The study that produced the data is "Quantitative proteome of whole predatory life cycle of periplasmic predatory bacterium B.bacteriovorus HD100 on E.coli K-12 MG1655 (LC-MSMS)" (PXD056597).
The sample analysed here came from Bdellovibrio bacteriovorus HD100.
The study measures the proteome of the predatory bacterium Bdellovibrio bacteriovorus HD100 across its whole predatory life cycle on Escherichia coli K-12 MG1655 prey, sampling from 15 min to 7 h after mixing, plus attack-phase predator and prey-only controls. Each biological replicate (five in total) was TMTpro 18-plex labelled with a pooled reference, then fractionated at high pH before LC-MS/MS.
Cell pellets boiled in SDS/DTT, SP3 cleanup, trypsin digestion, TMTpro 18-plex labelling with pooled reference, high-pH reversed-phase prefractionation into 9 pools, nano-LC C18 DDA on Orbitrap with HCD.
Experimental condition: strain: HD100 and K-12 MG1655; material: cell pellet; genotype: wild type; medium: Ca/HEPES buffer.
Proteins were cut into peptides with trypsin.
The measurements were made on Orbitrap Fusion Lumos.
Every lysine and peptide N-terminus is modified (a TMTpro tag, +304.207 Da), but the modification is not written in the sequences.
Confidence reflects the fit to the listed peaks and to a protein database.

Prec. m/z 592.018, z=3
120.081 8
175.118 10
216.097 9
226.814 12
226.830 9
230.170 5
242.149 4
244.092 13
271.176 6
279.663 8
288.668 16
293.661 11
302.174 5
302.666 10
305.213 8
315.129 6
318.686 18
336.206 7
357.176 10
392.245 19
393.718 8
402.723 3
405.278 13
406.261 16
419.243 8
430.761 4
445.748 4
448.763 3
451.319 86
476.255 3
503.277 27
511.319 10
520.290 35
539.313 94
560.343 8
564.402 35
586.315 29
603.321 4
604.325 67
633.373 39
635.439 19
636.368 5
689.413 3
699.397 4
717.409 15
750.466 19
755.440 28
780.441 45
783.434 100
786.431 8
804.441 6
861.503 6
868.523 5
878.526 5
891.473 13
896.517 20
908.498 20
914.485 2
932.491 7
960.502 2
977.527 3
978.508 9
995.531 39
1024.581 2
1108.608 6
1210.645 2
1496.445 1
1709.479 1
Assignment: SFPFIQDAIK
Posterior probability: 99%
Competing matches: n/a
PTMs: only the fixed ones; Matched intensity: 48%; From protein: Carbonic anhydrase (cah, Q6MKW8); Taxon: Bdellovibrio bacteriovorus; Precursor neutral mass: 1773.032 Da; Order not fixed by the main ion series: none
Labelled peaks: 120.081 -> Imm-F, 216.097 -> internal QD-CO, 242.149 -> internal IQ, 244.092 -> internal QD, 305.213 -> whole tag, 315.129 -> internal QDA, 357.176 -> internal IQD, 392.245 -> b1, 430.761 -> y5-H2O(2+), 451.319 -> y1, 511.319 -> a2, 539.313 -> b2, 564.402 -> y2, 635.439 -> y3, 636.368 -> b3, 750.466 -> y4, 755.440 -> a4, 783.434 -> b4, 861.503 -> y5-NH3, 868.523 -> a5, 878.526 -> y5, 896.517 -> b5, 1024.581 -> b6, 1210.645 -> b8